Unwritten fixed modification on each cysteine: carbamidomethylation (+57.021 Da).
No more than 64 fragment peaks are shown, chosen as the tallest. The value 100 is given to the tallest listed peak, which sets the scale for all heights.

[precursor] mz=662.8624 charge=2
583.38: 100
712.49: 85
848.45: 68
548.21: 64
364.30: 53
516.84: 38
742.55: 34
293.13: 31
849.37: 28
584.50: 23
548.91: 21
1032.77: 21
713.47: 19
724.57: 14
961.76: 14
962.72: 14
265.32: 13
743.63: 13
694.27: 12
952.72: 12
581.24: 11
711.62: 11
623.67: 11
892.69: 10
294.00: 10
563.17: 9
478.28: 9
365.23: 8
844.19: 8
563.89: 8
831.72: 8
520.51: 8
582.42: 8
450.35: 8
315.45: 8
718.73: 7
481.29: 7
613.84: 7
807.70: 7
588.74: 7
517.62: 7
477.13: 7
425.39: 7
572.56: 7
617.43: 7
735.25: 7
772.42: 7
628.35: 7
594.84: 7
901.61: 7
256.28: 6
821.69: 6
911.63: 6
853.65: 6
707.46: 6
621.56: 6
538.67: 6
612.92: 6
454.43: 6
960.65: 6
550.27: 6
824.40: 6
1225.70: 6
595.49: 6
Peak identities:
- y2, 256.28
- y5, 583.38
- y6, 712.49
- y7, 848.45
- y8, 961.76
- y9, 1032.77
- y9++, 516.84
- b2, 293.13
- b3, 364.30
- b6, 742.55
- b5-H2O, 595.49
- b6-H2O, 724.57
- b7-H2O, 821.69
- b8-H2O, 952.72
- a2, 265.32
- b3 isotope, 365.23
- y5 isotope, 584.50
- y6 isotope, 713.47
- b6 isotope, 743.63
- y7 isotope, 849.37
Candidates:
- YEALK(+8)EPMVAR(+10) 99%
Molecular formula: C46[13C]12H95N9[15N]6O17S
Monoisotopic mass: 1323.6976 Da
Mass error: +9.6 ppm
Matched intensity: 59%
Bonds covered: 6 of 10
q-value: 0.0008
Taxon: Mus musculus
Neutral mass: 1323.710 Da

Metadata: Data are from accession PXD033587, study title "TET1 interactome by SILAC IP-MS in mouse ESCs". The sample derives from Mus musculus. Sample details: material: embryonic stem cells; silac mix: empty vector IP (light) vs Tet1 FLAG IP (heavy). Digestion: trypsin. MS instrument: LTQ Orbitrap Velos | fragmentation: CID. Fragment masses are of low resolution, good to about 0.5 m/z.